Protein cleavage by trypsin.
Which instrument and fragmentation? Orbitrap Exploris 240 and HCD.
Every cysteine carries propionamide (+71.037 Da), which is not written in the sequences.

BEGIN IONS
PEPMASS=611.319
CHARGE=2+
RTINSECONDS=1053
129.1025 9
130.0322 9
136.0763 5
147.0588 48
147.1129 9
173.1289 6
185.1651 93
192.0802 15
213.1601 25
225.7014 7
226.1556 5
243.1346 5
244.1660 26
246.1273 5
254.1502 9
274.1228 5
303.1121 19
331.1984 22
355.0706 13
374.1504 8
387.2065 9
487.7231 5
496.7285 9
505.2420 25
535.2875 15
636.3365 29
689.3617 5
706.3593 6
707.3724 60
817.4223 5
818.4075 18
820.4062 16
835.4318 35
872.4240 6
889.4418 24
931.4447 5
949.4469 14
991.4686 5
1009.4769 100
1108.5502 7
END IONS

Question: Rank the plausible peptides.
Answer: LVCQATGFSPK
Chance of being right: 0.99

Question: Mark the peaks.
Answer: 147.1129 = y1; 244.1660 = y2; 331.1984 = y3; 535.2875 = y5; 636.3365 = y6; 707.3724 = y7; 835.4318 = y8; 1009.4769 = y9; 505.2420 = y9^2; 1108.5502 = y10; 213.1601 = b2; 387.2065 = b3; 129.1025 = y1-H2O; 226.1556 = y2-H2O; 689.3617 = y7-H2O; 817.4223 = y8-H2O; 818.4075 = y8-NH3; 991.4686 = y9-H2O; 496.7285 = y9-NH3^2; 185.1651 = a2; 246.1273 = int. VC-CO; 274.1228 = int. VC; 303.1121 = int. CQ; 374.1504 = int. CQA

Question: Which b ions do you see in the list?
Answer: b2 and b3.